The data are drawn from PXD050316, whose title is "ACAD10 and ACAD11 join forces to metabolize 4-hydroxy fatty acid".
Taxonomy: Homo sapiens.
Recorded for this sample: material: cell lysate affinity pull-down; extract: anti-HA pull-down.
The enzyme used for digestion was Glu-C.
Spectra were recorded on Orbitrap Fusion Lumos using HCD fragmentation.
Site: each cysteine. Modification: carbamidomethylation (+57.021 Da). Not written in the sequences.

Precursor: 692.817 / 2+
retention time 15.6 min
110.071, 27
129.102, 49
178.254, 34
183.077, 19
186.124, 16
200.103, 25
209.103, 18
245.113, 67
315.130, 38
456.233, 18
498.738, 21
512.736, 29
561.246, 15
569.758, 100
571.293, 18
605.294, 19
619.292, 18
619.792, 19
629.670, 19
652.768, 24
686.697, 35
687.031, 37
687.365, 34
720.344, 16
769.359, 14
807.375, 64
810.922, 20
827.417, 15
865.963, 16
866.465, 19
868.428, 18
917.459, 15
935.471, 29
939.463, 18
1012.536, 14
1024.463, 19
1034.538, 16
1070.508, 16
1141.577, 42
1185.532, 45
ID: AQDMAVRDHNVE
Reliability: very strong, 99%
Mods: none | Calculated monoisotopic mass: 1383.6201 Da | Bonds covered: 8 of 11 | Source protein: Large ribosomal subunit protein uL22m (MRPL22, Q9NWU5) | Position in protein: 118-129 | Organism: Homo sapiens | Precursor neutral mass: 1383.619 Da
Annotation:
- 769.36: y6
- 868.43: y7
- 939.46: y8
- 1070.51: y9
- 1185.53: y10
- 200.10: b2
- 315.13: b3
- 1024.46: b9
- 512.74: b9++
- 569.76: b10++
- 619.29: b11++
- 183.08: b2-NH3
- 561.25: b10-NH3++
- 110.07: immonium H
- 619.79: b11++ isotope